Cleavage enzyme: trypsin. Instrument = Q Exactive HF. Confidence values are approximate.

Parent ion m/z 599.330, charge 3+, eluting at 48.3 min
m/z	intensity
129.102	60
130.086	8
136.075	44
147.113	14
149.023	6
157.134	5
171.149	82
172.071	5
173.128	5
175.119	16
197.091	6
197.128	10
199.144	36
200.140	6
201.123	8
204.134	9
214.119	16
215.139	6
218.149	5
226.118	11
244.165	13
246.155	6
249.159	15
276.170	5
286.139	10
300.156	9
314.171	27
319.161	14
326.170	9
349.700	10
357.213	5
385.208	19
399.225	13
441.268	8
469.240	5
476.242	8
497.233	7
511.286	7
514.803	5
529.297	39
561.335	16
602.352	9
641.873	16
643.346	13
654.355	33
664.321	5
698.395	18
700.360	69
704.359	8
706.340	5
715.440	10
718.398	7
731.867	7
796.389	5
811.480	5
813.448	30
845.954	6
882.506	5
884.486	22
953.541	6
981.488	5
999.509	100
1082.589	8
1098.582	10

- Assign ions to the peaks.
  y(1) (175.119) | y(5) (561.335) | y(6) (698.395) | y(6)(2+) (349.700) | y(7) (811.480) | y(8) (882.506) | y(9) (953.541) | y(10) (1082.589) | y(12)(2+) (654.355) | b(2) (214.119) | b(10) (1098.582) | b(13)(2+) (718.398) | b(2)-NH3 (197.091)

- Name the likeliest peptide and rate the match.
  VNFKPQEAALHSLSVR, probability 99%

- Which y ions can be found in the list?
  y1, y5, y6, y7, y8, y9, y10 and y12.

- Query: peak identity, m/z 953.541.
  The peak at m/z 953.541 comes from y(9), that is, the last 9 residues (AALHSLSVR), charge 1+.